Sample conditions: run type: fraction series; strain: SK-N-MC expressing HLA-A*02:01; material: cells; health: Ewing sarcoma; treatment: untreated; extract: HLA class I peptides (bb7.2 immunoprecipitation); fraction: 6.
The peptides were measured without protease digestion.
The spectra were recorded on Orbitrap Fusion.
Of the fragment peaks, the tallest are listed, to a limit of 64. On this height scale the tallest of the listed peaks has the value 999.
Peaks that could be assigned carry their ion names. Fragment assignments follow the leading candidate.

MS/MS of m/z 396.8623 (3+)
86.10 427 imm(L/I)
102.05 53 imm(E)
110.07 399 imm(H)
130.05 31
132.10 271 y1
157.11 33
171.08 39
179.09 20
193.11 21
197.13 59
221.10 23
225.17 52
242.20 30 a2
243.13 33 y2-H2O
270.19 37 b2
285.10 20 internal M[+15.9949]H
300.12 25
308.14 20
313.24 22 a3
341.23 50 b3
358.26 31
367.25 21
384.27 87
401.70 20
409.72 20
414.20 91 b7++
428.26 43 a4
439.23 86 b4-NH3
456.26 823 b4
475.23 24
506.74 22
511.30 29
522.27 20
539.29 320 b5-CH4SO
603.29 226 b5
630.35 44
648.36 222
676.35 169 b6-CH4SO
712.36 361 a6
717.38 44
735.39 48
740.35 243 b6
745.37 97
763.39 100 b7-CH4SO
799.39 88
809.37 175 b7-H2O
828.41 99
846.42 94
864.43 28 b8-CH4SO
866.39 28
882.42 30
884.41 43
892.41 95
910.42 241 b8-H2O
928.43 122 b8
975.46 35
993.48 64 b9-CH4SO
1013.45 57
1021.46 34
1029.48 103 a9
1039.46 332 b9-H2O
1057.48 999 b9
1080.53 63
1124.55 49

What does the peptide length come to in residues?
The peptide is 10 residues long.

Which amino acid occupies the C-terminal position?
That is leucine or isoleucine (L/I).

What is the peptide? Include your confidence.
RLADM[+15.9949]HSTEI (secure)